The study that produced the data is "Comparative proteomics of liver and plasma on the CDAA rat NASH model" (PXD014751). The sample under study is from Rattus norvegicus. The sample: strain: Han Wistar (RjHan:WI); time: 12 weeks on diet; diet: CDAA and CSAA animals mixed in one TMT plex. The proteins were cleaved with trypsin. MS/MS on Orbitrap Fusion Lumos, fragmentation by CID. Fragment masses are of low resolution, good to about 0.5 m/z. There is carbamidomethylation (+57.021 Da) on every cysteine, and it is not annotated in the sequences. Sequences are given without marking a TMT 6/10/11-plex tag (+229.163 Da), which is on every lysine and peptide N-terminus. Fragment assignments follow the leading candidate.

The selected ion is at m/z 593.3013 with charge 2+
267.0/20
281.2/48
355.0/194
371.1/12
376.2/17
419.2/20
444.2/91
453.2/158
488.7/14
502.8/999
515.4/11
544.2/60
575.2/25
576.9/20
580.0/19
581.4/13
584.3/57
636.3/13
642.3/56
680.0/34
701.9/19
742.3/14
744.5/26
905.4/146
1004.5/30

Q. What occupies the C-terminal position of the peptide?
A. Residue: tyrosine (Y).

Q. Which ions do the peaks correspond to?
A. b7 at 905.4 | y3 at 444.2 | b4 at 544.2 | p-H2O^2 at 584.3 | y5 at 642.3 | y2 at 281.2 | b8 at 1004.5 | b6 at 742.3

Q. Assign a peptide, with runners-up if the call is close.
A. DAGAPTYVY - very high